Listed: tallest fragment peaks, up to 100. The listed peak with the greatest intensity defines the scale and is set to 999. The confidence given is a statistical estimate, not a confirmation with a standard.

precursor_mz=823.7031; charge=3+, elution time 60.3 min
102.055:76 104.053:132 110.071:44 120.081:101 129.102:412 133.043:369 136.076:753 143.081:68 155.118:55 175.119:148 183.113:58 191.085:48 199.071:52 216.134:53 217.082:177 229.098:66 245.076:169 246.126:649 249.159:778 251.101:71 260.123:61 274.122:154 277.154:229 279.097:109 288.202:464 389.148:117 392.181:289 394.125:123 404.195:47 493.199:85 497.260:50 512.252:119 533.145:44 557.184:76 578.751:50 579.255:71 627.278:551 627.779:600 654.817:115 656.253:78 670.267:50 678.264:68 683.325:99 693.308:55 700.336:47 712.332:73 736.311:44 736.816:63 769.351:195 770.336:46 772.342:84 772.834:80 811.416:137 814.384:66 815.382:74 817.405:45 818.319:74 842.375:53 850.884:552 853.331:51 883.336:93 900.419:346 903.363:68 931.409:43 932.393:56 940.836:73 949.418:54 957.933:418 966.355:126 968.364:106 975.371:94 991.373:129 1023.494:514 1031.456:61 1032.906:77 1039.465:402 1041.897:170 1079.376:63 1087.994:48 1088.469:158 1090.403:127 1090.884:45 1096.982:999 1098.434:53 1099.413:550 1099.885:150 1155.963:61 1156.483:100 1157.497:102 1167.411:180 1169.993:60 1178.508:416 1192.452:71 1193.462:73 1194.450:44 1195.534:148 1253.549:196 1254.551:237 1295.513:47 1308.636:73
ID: IYDYDVYNDLGDPDKGENHAR
Posterior probability: 99%
PTMs: none; Calculated monoisotopic mass: 2468.0880 Da; Precursor mass error: -0.2 ppm; Bonds covered: 15 of 20; Measured neutral mass: 2468.087 Da; Order taken from the database: G11-D12, P13-D14, G16-E17, N18-A20
Assignments:
y19 2+: 1096.982
a2: 249.159
immonium Y: 136.076
y15 2+: 850.884
y9: 1023.494
y17 2+: 957.933
y20 2+: 1178.508
y18 2+: 1039.465
y16 2+: 900.419
b3: 392.181
b2: 277.154
y19-NH3 2+: 1088.469
y1: 175.119
y11: 1195.534
y7: 811.416
int(DYD): 394.125
y9 2+: 512.252
y12 2+: 654.817
int(YD): 279.097
y6: 683.325
int(YDYD): 557.184
immonium E: 102.055
y13 2+: 712.332
y12: 1308.636
int(YD-CO): 251.101
y20-NH3 2+: 1169.993
b7: 932.393
y18 3+: 693.308
y17-NH3 2+: 949.418
y15-NH3 2+: 842.375
y4: 497.260
b5: 670.267
immonium H: 110.071

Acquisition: Sample details: material: tempeh; extract: SDS lysate, S-Trap tryptic peptides. The protein sample was treated with trypsin for digestion. The spectra come from Orbitrap Exploris 480, and fragmentation was by HCD.